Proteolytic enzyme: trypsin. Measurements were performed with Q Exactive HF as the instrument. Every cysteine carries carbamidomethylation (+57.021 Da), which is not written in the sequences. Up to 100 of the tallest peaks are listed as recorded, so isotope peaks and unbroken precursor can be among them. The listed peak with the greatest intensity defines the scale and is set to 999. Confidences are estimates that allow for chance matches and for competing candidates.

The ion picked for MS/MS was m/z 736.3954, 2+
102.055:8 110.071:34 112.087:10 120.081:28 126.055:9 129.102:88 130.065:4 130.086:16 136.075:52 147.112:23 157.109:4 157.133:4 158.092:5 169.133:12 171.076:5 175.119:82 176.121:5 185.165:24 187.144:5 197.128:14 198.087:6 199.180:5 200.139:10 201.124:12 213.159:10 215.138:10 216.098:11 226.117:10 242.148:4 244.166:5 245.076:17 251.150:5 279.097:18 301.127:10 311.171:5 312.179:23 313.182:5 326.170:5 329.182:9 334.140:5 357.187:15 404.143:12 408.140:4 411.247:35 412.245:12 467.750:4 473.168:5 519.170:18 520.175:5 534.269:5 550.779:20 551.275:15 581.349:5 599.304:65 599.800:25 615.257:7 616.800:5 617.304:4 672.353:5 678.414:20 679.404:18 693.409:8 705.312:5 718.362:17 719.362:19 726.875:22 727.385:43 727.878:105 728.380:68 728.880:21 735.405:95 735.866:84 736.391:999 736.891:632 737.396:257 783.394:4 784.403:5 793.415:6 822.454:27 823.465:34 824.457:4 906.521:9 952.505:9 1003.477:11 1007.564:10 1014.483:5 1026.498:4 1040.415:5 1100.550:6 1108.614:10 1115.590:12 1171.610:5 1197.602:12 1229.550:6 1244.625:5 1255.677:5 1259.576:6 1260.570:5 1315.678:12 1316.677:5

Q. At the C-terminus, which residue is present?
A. R, arginine.

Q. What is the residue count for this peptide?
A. Length: 12 residues.

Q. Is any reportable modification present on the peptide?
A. No reportable modification.

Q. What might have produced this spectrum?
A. RAEWIQNQLSAR (confidence 99%)

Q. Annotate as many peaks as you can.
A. precursor++ 736.391, precursor++ 13C 736.891, precursor++ 13C2 737.396, precursor-NH3++ 727.878, y1 175.119, precursor-NH3++ 13C 728.380, precursor-H2O++ 727.385, precursor-NH3++ 13C2 728.880, b3 357.187, y9 1115.590, y11 1315.678, R-NH3 immonium 112.087, internal QLS 329.182, E immonium 102.055, y1 13C 176.121, y10 1244.625, y1-NH3 158.092, b6 784.403, internal QLS-H2O 311.171, y11 13C 1316.677, b8 1026.498, y1-H2O 157.109

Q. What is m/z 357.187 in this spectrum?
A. m/z 357.187, ion b3, the first 3 residues (RAE), charge 1+.

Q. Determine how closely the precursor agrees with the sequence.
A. The calculated value is m/z 736.3919, and the resulting error is +4.8 ppm.

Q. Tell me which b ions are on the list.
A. b3, b6 and b8.

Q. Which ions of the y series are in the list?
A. y1, y9, y10 and y11.